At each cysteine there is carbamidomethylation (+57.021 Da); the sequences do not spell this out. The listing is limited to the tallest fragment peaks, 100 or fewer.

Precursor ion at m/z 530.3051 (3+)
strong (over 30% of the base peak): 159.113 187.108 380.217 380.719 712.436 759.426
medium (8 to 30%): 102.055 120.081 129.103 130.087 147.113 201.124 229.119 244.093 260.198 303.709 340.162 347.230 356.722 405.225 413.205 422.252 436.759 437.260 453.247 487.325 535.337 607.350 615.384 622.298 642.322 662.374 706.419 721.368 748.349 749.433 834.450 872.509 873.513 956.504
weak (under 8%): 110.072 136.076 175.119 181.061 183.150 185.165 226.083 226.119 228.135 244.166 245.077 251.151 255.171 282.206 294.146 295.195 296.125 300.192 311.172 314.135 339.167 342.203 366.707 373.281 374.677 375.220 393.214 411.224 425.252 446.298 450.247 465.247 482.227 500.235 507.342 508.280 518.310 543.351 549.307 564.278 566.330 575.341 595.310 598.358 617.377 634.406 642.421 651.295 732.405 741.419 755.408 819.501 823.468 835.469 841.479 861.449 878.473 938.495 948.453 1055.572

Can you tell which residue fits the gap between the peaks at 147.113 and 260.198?
Delta = 113.085; match: leucine or isoleucine (L/I) (residue mass 113.084).

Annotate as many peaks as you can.
712.436 -> y6, 147.113 -> y1, 129.103 -> y1-H2O, 356.722 -> y6²⁺, 956.504 -> y8, 615.384 -> y5, 102.055 -> Imm-E, 487.325 -> y4, 130.087 -> y1-NH3, 260.198 -> y2, 110.072 -> Imm-H, 598.358 -> y5-NH3, 823.468 -> y7-H2O, 244.166 -> y4²⁺, 841.479 -> y7, 373.281 -> y3, 938.495 -> y8-H2O, 1055.572 -> y9

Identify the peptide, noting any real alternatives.
[+42.0106]-LKHLVDEPQNLIK
Probability correct: 0.99

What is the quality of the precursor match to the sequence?
The deviation from the calculated m/z of 530.3068 is -3.1 ppm.